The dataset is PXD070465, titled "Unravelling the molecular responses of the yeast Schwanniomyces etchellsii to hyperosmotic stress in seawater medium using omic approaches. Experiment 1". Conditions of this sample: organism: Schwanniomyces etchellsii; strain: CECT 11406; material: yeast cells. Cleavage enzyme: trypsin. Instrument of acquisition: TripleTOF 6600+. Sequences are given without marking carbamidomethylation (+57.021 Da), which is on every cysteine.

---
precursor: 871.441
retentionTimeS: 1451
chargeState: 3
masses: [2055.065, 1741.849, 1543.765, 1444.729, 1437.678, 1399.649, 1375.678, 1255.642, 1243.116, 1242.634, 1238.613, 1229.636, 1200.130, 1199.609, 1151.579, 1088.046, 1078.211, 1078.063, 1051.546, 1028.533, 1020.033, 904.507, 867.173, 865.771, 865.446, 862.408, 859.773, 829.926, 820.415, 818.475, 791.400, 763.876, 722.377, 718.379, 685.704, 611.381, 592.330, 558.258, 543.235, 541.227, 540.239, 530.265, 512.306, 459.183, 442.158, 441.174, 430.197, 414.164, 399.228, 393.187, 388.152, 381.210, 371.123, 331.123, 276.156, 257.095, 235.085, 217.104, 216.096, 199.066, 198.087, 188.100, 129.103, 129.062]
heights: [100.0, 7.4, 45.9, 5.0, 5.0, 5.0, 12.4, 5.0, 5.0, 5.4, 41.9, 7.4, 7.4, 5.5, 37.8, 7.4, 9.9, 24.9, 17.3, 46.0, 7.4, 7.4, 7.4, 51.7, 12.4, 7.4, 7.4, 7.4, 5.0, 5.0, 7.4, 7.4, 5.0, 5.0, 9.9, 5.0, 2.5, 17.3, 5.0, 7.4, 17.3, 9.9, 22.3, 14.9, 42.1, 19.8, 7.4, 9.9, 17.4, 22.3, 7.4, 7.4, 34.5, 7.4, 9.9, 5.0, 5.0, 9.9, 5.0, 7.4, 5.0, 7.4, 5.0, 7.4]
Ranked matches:
  QSDGAVPSTLIPAHSPYGNQFGAGIK (prob. 0.90)
PTMs: none; Share of listed intensity explained: 65%; Backbone bonds with an ion: 10 of 25; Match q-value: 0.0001; Measured neutral mass: 2611.301 Da; Residues whose order the peaks leave open: P7-I11, P12-A13, P16-K26
Matched peaks: 129.103 is y1-H2O | 188.100 is a2 | 198.087 is b2-H2O | 216.096 is b2 | 331.123 is b3 | 371.123 is b4-NH3 | 388.152 is b4 | 393.187 is internal PAHS | 441.174 is b5-H2O | 442.158 is b5-NH3 | 459.183 is b5 | 512.306 is internal PSTLI | 540.239 is b6-H2O | 541.227 is b6-NH3 | 558.258 is b6 | 722.377 is b15-H2O 2+ | 763.876 is y15-NH3 2+ | 820.415 is y16-NH3 2+ | 865.446 is prec-H2O 3+ | 865.771 is prec-NH3 3+ | 1051.546 is b11-H2O | 1151.579 is y11 | 1238.613 is y12 | 1242.634 is y25 2+ | 1375.678 is y13 | 1444.729 is b15-NH3 | 1543.765 is y15 | 2055.065 is y20